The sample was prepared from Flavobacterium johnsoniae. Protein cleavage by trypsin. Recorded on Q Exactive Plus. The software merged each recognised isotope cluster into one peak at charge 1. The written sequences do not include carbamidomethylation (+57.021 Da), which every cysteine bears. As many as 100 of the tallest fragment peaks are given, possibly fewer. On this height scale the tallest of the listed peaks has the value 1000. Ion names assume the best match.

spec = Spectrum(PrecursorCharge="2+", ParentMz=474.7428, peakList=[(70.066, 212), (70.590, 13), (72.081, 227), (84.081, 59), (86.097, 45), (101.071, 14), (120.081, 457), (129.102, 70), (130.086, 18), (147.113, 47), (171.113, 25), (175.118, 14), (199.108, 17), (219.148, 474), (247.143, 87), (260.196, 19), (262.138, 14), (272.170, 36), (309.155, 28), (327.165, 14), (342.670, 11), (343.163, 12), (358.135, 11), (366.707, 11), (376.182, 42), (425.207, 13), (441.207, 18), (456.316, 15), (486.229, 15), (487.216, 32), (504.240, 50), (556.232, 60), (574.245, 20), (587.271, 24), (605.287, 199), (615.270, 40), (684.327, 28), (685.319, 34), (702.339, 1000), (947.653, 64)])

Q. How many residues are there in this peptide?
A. The peptide is 8 residues long.

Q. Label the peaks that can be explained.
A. y(6) = 702.339, a(2) = 219.148, immonium F = 120.081, immonium V = 72.081, immonium P = 70.066, y(5) = 605.287, b(2) = 247.143, y(1)-H2O = 129.102, internal PTQND = 556.232, immonium K-NH3 = 84.081, y(4) = 504.240, y(1) = 147.113, y(3) = 376.182, y(6)-NH3 = 685.319, y(4)-NH3 = 487.216, y(6)-H2O = 684.327, internal PTQ-H2O = 309.155, internal PT-CO = 171.113, y(5)-H2O = 587.271, y(1)-NH3 = 130.086, internal PTQN = 441.207, internal PT = 199.108, y(4)-H2O = 486.229, immonium Q = 101.071, internal PTQ = 327.165, y(2) = 262.138, y(7)++ = 425.207, y(6)-NH3++ = 343.163, internal QND = 358.135, y(6)-H2O++ = 342.670

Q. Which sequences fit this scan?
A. VFPTQNDK
Reliability: confident, 99%

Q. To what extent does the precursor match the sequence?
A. Error in ppm: -0.2 (calculated m/z 474.7429).

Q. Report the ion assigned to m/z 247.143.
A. The ion observed at m/z 247.143 is b(2). It represents the first 2 residues (VF), charge 1+.

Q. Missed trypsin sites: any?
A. Missed cleavages: none.

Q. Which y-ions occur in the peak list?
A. y1, y2, y3, y4, y5, y6 and y7.